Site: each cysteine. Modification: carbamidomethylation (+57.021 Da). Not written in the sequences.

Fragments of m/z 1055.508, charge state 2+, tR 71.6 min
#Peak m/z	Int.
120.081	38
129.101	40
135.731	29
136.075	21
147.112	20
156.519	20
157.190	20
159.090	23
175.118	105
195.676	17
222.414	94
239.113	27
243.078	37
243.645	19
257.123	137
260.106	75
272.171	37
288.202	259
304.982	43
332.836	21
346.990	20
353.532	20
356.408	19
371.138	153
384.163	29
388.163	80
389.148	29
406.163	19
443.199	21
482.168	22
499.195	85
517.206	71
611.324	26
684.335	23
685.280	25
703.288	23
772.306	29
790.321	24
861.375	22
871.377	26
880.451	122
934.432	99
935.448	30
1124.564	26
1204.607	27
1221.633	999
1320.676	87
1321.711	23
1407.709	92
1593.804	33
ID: EMQQWSVPPFPVSGHDIR (very high)
Formula: C95H140N26O27S; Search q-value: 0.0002; Source protein: CCA tRNA nucleotidyltransferase 1, mitochondrial (Trnt1, Q8K1J6); Protein's organism: Mus musculus; Observed mass: 2109.001 Da
Ions assigned:
ion	m/z
imm F	120.081
imm W	159.090
y1	175.118
b2-H2O	243.078
internal QQ	257.123
internal MQ	260.106
y2	288.202
b3-H2O	371.138
internal MQQ	388.163
b3	389.148
internal QQW	443.199
b4-H2O	499.195
b4	517.206
y11^2	611.324
y6	684.335
b5-H2O	685.280
b5	703.288
b6-H2O	772.306
b6	790.321
b7-H2O	871.377
y8	880.451
y10	1124.564
y11-NH3	1204.607
y11	1221.633
y14	1593.804

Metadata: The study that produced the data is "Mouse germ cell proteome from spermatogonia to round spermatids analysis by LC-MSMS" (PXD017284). The analysed material came from Mus musculus. Recorded for this sample: material: male germ cells; fraction: fraction 3. Cleaved with trypsin. Spectra were acquired by HCD fragmentation; the instrument was Q Exactive HF.